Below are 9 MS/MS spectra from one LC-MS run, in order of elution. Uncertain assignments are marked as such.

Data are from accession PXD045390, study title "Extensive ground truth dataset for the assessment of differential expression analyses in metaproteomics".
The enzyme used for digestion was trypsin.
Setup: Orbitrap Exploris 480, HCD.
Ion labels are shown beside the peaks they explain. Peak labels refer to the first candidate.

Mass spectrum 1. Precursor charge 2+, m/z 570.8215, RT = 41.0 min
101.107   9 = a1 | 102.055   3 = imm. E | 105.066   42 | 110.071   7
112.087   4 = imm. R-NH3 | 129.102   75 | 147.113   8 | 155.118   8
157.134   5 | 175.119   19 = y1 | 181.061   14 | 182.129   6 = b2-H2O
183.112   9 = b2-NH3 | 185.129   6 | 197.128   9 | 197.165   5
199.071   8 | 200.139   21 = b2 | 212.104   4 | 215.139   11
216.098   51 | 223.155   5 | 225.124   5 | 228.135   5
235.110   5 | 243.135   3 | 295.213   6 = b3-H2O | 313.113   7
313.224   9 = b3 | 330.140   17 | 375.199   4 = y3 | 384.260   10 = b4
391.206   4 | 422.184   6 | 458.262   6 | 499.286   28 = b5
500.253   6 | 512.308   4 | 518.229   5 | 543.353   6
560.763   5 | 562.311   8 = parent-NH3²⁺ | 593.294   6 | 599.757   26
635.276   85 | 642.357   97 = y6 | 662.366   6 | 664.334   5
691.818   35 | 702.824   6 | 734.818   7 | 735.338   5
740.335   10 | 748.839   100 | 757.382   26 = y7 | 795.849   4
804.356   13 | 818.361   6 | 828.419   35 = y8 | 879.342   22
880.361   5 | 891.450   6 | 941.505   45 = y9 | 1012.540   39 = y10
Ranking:
1) KALADPAVAER (prob. 0.99)

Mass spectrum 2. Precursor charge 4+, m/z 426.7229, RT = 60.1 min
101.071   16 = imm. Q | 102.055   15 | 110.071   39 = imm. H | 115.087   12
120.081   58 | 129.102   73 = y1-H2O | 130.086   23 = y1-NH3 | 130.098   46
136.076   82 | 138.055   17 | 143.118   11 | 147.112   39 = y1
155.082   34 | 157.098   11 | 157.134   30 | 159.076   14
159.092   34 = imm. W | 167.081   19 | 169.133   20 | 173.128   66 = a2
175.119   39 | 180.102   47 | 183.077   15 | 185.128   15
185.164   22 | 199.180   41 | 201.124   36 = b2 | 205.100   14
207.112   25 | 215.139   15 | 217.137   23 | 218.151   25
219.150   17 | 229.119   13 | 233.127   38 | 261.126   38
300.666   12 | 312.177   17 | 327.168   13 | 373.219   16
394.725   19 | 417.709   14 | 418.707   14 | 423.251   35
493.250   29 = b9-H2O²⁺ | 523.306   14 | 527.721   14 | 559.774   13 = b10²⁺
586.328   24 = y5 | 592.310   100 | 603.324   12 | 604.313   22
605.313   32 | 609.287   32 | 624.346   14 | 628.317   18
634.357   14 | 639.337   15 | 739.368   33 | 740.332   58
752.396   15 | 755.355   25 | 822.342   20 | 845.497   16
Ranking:
1) TVIHVMHQGDPGWVK (prob. 0.60)

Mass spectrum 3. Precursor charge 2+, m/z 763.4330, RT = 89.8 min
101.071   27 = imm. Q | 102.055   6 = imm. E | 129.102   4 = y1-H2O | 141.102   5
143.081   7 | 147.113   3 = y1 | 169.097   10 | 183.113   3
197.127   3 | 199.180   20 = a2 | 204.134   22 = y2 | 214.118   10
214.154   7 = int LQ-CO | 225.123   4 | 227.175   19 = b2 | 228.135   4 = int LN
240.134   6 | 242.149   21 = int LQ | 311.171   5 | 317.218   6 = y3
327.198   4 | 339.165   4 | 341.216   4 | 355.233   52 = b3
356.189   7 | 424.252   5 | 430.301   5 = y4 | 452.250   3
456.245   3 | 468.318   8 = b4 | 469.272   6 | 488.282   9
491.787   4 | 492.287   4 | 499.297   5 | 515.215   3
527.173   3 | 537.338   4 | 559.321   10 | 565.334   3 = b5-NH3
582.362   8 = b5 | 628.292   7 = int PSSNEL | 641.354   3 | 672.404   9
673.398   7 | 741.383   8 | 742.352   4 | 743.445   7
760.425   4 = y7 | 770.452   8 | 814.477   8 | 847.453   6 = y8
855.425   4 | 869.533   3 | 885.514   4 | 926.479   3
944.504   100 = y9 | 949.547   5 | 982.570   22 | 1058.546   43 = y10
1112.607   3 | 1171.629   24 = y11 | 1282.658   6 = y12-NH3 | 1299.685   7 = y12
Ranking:
1) ILQLNPSSNELIGK (prob. 0.99)
Probably co-isolated: AAALETASADTTAEPAAALAGAGGVK, 3+, precursor 762.39. Ions: b2 143.08, b3 214.12, b5 456.25, y6 488.28, y7 559.32, y8 672.40, y9 743.45, y10 814.48, y11 885.51, y12 982.57

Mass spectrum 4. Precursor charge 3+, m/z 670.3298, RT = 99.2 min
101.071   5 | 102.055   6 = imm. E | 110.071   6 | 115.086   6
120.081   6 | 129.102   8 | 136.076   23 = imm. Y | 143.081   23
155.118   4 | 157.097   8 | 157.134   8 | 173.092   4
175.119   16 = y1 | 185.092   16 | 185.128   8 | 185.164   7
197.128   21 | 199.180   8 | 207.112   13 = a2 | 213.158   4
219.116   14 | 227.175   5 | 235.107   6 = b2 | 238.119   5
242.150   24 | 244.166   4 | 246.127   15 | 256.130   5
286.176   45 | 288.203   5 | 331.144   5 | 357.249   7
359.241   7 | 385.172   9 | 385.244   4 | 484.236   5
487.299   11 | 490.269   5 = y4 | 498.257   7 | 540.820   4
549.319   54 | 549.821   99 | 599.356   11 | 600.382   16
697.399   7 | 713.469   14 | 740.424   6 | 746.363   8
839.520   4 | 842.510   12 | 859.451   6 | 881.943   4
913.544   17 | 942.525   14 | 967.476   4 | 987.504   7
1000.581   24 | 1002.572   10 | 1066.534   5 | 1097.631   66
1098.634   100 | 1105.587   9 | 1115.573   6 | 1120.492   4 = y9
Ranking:
1) AYLDANKLEADWESVER (prob. 0.90)
Probably co-isolated: AAVPSAELLQAIR, 2+, precursor 669.89. Ions: b2 143.08, b3 242.15, y2 288.20, y3 359.24, y4 487.30, y5 600.38, y6 713.47, y7 842.51, y8 913.54, y9 1000.58, y10 1097.63

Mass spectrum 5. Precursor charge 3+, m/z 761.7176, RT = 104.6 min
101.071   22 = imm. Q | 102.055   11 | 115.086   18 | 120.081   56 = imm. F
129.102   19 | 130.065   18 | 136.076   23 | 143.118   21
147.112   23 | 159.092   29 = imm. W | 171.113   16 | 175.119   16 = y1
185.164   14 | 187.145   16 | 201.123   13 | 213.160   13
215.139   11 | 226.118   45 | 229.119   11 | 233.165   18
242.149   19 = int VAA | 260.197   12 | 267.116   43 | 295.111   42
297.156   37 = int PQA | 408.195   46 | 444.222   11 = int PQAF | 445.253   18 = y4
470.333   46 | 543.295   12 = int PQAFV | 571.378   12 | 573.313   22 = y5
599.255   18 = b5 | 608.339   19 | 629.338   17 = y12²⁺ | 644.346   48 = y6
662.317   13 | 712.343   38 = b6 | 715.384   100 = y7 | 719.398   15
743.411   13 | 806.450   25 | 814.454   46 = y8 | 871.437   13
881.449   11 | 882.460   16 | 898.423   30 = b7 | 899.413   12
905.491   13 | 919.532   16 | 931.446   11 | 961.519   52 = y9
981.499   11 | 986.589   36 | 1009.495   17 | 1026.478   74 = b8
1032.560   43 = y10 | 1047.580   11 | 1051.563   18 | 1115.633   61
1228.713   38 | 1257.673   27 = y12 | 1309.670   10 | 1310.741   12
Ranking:
1) ADHFQLWQPQAFVAAQAQAR (prob. 0.99)
Probably co-isolated: M(+15.99)FLESNTLTPILK, 2+, precursor 761.91. Ions: y1 147.11, y2 260.20, b2 295.11, b3 408.20, y4 470.33, y5 571.38, y9 986.59, y10 1115.63, y11 1228.71

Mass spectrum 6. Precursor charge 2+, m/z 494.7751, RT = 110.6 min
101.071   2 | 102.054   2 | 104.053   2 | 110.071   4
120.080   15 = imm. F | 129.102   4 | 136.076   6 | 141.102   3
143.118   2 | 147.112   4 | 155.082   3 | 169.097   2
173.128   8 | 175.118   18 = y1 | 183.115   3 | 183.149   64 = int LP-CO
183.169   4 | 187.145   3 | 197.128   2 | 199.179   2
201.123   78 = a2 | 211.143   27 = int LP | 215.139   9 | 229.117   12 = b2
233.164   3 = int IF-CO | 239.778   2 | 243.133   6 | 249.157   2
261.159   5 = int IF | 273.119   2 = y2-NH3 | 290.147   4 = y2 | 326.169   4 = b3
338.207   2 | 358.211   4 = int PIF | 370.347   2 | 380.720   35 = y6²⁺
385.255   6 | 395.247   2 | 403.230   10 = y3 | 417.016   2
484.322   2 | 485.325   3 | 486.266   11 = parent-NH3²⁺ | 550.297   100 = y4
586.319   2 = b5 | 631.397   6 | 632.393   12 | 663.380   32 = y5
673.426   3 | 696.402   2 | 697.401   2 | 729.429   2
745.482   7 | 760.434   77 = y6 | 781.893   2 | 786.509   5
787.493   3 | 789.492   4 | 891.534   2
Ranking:
1) DLPIFLDR (prob. 0.99)

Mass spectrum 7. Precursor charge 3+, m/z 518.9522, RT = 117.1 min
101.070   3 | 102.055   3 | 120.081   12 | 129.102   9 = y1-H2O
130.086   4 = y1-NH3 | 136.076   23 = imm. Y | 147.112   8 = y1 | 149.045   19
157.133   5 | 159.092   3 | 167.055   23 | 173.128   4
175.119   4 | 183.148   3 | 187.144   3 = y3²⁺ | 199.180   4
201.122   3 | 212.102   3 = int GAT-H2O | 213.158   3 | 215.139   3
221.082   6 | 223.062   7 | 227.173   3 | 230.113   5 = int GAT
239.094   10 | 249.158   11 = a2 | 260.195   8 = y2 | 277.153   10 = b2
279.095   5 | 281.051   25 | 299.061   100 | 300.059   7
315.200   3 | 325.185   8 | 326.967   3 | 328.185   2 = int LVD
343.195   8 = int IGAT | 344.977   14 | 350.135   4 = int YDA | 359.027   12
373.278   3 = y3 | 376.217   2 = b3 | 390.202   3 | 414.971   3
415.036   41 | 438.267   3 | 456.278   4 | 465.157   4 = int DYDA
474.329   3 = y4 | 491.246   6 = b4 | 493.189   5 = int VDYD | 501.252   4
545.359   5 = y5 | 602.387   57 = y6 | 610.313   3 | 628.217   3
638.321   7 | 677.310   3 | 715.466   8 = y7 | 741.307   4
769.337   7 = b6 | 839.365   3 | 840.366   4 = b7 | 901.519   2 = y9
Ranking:
1) YLVDYDAIGATLIK (prob. 0.99)

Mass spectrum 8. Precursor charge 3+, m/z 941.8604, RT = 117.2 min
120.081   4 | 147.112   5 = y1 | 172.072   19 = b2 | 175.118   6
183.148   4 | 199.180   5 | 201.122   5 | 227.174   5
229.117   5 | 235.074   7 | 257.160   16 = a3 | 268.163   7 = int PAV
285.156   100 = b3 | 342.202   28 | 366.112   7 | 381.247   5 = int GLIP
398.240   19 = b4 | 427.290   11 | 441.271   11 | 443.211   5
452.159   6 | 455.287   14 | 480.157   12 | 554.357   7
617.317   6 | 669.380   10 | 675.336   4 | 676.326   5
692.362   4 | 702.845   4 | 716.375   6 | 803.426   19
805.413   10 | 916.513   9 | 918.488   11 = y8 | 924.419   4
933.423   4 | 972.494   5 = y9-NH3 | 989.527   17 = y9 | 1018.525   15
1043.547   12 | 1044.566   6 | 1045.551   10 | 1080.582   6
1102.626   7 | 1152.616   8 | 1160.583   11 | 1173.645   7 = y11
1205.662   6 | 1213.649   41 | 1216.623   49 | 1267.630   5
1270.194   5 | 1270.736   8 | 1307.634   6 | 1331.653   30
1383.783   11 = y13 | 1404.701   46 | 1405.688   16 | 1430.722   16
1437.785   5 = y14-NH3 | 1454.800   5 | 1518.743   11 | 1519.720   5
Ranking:
1) NGLIPAVIYGDKQAPIAIALNTNEVTK (prob. 0.90)
Probably co-isolated: M(+15.99)SMNPFDEISVEEALR, 2+, precursor 942.43. Ions: y1 175.12, b2 235.07, b3 366.11, b4 480.16, y7 803.43, y8 916.51, y9 1045.55, y10 1160.58, y12 1404.70, y13 1518.74

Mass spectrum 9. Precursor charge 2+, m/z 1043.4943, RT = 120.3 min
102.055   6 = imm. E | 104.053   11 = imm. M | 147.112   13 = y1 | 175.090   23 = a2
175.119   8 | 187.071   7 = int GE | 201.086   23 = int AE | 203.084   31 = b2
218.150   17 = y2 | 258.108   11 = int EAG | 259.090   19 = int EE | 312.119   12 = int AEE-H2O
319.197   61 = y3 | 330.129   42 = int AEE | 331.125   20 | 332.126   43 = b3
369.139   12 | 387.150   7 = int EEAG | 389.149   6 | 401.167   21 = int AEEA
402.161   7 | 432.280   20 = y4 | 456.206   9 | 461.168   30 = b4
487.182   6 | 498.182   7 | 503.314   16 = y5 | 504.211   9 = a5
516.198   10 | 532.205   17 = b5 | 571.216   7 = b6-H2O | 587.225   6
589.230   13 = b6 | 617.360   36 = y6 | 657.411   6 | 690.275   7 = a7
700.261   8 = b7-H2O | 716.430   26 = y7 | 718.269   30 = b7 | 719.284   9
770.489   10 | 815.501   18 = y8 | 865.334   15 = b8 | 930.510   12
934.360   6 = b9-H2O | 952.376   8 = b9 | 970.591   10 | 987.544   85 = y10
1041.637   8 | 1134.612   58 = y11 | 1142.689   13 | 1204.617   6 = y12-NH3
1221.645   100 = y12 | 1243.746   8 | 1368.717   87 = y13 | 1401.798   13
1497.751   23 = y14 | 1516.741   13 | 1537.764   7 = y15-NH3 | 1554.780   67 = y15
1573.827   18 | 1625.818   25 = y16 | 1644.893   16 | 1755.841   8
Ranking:
1) MAEEAGEFSFGDVVNAITAK (prob. 0.99)